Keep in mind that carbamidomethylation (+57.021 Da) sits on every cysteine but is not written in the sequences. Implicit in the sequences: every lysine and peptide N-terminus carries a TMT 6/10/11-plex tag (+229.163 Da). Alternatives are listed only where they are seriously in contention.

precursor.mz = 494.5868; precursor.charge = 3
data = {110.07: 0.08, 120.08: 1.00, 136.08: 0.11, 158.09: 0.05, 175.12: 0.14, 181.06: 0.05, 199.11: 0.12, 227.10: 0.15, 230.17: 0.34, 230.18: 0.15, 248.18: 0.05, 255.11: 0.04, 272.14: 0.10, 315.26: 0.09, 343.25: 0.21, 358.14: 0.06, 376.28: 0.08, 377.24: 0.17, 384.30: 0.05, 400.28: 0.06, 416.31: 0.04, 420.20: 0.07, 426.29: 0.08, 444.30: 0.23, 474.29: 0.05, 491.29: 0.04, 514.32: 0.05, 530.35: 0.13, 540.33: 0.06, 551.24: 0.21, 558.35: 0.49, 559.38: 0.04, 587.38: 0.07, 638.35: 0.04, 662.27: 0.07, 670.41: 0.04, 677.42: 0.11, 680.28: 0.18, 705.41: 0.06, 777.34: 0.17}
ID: LTNFPEMMNR (99%)
Chemical formula: C61[13C]4H105N16[15N]O18S2 | Theoretical neutral mass: 1480.7369 Da | Error: +1.1 ppm | Matched intensity: 78% | Backbone bonds with an ion: 8 of 9 | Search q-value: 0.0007 | Protein's organism: Homo sapiens | Precursor neutral mass: 1480.739 Da | Residues the ladder does not order: M8-N9
Interpreted peaks: 175.12 [y1+] | 420.20 [y3+] | 551.24 [y4+] | 680.28 [y5+] | 777.34 [y6+] | 343.25 [b1+] | 444.30 [b2+] | 558.35 [b3+] | 705.41 [b4+] | 158.09 [y1-NH3+] | 272.14 [y2-NH3+] | 662.27 [y5-H2O+] | 426.29 [b2-H2O+] | 540.33 [b3-H2O+] | 315.26 [a1+] | 416.31 [a2+] | 530.35 [a3+] | 677.42 [a4+] | 199.11 [PE-CO internal] | 227.10 [PE internal] | 358.14 [PEM internal] | 120.08 [immonium F] | 230.17 [intact tag]

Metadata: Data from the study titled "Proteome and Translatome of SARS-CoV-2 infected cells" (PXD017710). Organism: Homo sapiens. The sample: run type: fraction series; material: cells; fraction: 6. Peptides were produced with trypsin as the protease. Spectra from Q Exactive HF, fragmentation method HCD.